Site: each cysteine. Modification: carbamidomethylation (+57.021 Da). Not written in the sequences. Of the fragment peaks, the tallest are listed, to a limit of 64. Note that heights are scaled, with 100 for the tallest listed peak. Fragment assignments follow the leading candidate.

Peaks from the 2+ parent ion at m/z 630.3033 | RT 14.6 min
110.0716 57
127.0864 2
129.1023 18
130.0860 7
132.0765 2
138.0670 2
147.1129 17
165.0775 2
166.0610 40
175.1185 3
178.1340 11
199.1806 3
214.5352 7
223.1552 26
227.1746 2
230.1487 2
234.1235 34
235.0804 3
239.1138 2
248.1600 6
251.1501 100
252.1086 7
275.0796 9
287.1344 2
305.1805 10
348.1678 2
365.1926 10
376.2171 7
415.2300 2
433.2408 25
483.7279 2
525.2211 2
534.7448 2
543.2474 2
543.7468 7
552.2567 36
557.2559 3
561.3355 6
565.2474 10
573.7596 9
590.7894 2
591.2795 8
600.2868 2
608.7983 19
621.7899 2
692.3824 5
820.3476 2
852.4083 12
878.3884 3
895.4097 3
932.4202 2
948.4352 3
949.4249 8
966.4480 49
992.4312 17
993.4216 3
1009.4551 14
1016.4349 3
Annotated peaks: 110.0716 is imm. H, 129.1023 is y1-H2O, 130.0860 is y1-NH3, 147.1129 is y1, 223.1552 is a2, 230.1487 is y2-H2O, 248.1600 is y2, 251.1501 is b2, 252.1086 is int(HN), 275.0796 is int(NC), 287.1344 is int(GAGT), 305.1805 is y3, 348.1678 is b3-NH3, 365.1926 is b3, 376.2171 is y4, 415.2300 is y5-H2O, 433.2408 is y5, 525.2211 is b4, 557.2559 is b10 2+, 565.2474 is y10-NH3 2+, 573.7596 is y10 2+, 621.7899 is precursor-NH3 2+, 878.3884 is y8-NH3, 895.4097 is y8, 992.4312 is y9-NH3, 1009.4551 is y9
ID: LHNCMK[Carbamyl]GAGTK
Estimated confidence: 60%

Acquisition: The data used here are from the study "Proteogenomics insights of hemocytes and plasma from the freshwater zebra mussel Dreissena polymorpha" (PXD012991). The biological source of the sample is Dreissena polymorpha. The peptides come from proteins digested with trypsin. MS used: Q Exactive.